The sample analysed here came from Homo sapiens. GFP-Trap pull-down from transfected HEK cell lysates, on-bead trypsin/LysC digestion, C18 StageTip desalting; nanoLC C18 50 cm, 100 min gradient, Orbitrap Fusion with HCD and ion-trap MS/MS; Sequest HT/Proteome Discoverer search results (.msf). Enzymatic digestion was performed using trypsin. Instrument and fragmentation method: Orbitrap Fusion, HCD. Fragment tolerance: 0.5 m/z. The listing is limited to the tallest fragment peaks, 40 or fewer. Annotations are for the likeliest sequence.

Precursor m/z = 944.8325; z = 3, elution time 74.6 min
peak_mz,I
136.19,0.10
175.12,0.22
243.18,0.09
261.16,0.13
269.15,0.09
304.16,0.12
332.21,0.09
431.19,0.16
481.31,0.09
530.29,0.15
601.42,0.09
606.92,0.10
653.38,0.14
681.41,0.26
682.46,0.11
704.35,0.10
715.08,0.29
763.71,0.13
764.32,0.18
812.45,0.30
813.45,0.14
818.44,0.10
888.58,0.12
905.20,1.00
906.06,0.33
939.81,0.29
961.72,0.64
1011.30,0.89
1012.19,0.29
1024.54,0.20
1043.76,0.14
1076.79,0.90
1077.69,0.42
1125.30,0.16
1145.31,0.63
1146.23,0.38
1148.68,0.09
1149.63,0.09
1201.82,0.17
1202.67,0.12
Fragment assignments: 175.12 [y1] | 431.19 [b4] | 606.92 [y10²⁺] | 653.38 [y5-H2O or a6] | 681.41 [b6] | 682.46 [b6+i] | 715.08 [y12²⁺] | 812.45 [b7] | 813.45 [b7+i] | 905.20 [y16²⁺] | 939.81 [b17²⁺] | 961.72 [y17²⁺] | 1011.30 [y18²⁺] | 1024.54 [b9] | 1076.79 [y19²⁺] | 1145.31 [y20²⁺] | 1201.82 [y21²⁺]
Assignment: GLMELHMVLPAPDTDEKNGLNLLRR (good, 90%)
Chemical formula: C122H206N36O37S2; Share of listed intensity explained: 64%; Bond coverage: 10 of 24; Neutral mass: 2831.476 Da